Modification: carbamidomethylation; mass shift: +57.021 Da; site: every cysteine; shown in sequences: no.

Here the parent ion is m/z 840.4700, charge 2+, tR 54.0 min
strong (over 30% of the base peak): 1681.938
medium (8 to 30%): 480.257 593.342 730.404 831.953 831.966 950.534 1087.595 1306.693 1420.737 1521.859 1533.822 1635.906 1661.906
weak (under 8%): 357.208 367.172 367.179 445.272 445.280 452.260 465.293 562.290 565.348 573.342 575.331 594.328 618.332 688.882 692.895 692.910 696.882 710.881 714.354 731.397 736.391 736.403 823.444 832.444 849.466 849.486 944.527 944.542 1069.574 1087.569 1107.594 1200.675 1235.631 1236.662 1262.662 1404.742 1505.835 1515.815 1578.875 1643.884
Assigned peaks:
367.17,b4
445.28,y4
452.26,a5
480.26,b5
565.35,a6
573.34,y5
575.33,b6-H2O
593.34,b6
618.33,b11 2+
692.90,y12 2+
710.88,b13 2+
730.40,b7
736.40,y6
831.95,precursor-NH3 2+
849.49,y7
944.53,b9
950.53,y8
1069.57,y9-H2O
1087.60,y9
1107.59,b10
1200.68,y10
1306.69,b12
1420.74,b13
1505.84,a14
1515.82,b14-H2O
1521.86,y13
1533.82,b14
1578.88,y14
Suggested sequence: TGHALLHTLYQANLK [0.99]
Elemental formula: C76H122N22O21
Mass error: +5.9 ppm
Share of listed intensity explained: 52%
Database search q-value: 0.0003
Neutral mass: 1678.925 Da

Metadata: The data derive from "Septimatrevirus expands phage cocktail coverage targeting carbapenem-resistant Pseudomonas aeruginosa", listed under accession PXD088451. The protease here was trypsin. Note that the instrument was timsTOF HT.